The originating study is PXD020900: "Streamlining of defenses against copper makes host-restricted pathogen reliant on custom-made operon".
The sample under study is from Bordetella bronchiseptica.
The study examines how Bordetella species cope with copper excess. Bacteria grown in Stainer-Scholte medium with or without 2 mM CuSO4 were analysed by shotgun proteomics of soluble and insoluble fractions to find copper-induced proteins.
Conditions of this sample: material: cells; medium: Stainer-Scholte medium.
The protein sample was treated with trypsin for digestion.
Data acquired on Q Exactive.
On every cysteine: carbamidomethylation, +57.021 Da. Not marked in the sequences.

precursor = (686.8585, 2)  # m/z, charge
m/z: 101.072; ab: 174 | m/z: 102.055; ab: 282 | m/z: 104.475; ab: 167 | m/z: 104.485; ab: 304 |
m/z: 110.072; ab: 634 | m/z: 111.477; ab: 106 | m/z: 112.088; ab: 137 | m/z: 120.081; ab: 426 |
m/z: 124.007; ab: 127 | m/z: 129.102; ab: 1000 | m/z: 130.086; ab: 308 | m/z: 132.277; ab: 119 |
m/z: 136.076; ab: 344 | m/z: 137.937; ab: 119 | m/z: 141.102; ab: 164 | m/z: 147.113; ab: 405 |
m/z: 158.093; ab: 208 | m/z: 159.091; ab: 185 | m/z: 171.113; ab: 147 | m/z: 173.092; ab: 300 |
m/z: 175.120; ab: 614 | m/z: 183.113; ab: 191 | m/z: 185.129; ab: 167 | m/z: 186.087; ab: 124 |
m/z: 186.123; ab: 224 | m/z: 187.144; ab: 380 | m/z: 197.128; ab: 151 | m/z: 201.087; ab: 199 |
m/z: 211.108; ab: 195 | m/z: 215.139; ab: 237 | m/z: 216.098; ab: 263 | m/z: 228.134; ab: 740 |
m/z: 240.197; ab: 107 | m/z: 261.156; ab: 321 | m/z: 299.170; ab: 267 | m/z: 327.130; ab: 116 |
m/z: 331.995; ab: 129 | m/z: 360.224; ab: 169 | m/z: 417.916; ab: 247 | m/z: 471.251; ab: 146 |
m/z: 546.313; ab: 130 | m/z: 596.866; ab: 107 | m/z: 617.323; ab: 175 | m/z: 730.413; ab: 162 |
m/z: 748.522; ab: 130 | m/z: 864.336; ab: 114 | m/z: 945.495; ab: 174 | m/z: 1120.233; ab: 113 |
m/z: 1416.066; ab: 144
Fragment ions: 101.072 [imm. Q], 102.055 [imm. E], 129.102 [y1-H2O], 130.086 [y1-NH3], 147.113 [y1], 186.123 [y2-H2O], 211.108 [b2-NH3], 228.134 [b2], 261.156 [y3], 299.170 [b3], 360.224 [y4], 471.251 [y5-NH3], 617.323 [y6], 730.413 [y7], 945.495 [y9]
Ranked matches:
- INAESQIEQVGGK (99%)
Modifications: none; Chemical formula: C57H97N17O22; Calculated monoisotopic mass: 1371.6994 Da; Precursor error: +2.2 ppm; Protein match: Ketol-acid reductoisomerase (NADP(+)) (ilvC, Q7WCP6); Position in protein: 307-319